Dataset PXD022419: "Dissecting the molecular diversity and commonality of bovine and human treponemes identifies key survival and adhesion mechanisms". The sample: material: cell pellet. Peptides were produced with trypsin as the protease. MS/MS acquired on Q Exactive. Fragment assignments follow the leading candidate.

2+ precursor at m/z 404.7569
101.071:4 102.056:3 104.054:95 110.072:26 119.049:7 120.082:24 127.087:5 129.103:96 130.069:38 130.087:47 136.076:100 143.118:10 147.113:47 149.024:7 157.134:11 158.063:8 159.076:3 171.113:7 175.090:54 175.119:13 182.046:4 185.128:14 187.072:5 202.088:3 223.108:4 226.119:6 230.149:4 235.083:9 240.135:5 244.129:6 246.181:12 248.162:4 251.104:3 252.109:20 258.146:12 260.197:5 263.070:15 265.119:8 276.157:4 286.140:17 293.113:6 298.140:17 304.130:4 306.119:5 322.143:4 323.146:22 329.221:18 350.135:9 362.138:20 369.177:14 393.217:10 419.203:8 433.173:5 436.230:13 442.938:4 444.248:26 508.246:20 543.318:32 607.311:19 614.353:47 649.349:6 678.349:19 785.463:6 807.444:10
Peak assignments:
ion	m/z
y1 +K	147.113
y2 +I	260.197
b2 +NH	252.109
b3 +A	323.146
b4 +L	436.230
y1-H2O	129.103
y1-NH3	130.087
b2-NH3	235.083
b3-NH3	306.119
b4-NH3	419.203
H immonium	110.072
Peptide: NHALIIK
ID confidence: good
Not ruled out: none found
Mods: none
Elemental formula: C37H65N11O9
Calculated monoisotopic mass: 807.4967 Da
Share of listed intensity explained: 27%
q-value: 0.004
Observed mass: 807.499 Da